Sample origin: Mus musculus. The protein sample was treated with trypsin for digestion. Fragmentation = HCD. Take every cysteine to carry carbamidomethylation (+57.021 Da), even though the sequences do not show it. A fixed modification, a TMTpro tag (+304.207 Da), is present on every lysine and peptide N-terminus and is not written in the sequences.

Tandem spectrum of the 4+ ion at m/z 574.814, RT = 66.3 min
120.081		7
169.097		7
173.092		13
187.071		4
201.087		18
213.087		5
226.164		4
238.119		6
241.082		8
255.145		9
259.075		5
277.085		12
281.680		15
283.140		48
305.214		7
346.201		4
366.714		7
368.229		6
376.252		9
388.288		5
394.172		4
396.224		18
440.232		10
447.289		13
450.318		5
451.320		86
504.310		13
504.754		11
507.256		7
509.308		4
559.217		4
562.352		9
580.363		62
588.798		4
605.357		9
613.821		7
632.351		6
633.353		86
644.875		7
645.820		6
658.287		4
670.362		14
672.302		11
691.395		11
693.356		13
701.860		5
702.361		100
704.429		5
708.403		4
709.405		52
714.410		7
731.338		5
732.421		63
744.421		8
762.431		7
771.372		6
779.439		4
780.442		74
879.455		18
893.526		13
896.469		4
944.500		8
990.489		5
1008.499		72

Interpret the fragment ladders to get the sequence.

The precursor's neutral mass is 2295.227 Da, given m/z 574.814 and charge 4+.

y ions: C-terminus first, starting mass water plus a proton (19.018):
y1 451.320: +432.302 = K(+304.21)
y2 580.363: +129.043 = E
y3 709.405: +129.042 = E
y4 780.442: +71.037 = A
y5 893.526: +113.084 = L/I
Difference between MH+ and the last y ion: 1402.71 = an unassigned stretch

b ladder from the N-terminus, baseline proton = 1.007:
b1 376.252: +375.245 = A with the terminal +304.21
b2 447.289: +71.037 = A
b3 504.310: +57.021 = G
b4 633.353: +129.043 = E
b5 732.421: +99.068 = V
b6 879.455: +147.034 = M(+15.99)
b7 1008.499: +129.044 = E

b 1008.499 plus y 893.526 differs from the neutral mass plus two protons by 395.22 = an unassigned stretch

These steps get as far as AAGEVM(+15.99)E[gap 395.22]LAEEK, leaving the gaps open. L = Leu or Ile.

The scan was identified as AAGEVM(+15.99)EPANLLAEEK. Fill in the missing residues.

Gap 395.22 -> PANL (395.217)
The peptide's calculated mass is 2295.228 Da.

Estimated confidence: 0.99
Explained peaks: 169.097: int PA, 173.092: int AE-CO, 187.071: int GE, 201.087: int AE, 226.164: y(1)^2, 259.075: int M(+15.99)E-H2O, 277.085: int M(+15.99)E, 281.680: y(2)-H2O^2, 283.140: int PAN, 305.214: intact tag, 346.201: y(3)-H2O^2, 376.252: b(1), 396.224: int PANL, 447.289: b(2), 451.320: y(1), 504.310: b(3), 509.308: int PANLL, 562.352: y(2)-H2O, 580.363: y(2), 605.357: a(4), 633.353: b(4), 644.875: y(9)^2, 691.395: y(3)-H2O, 704.429: a(5), 709.405: y(3), 714.410: b(5)-H2O, 732.421: b(5), 762.431: y(4)-H2O, 780.442: y(4), 879.455: b(6), 893.526: y(5), 944.500: b(7)-CH4SO, 990.489: b(7)-H2O, 1008.499: b(7)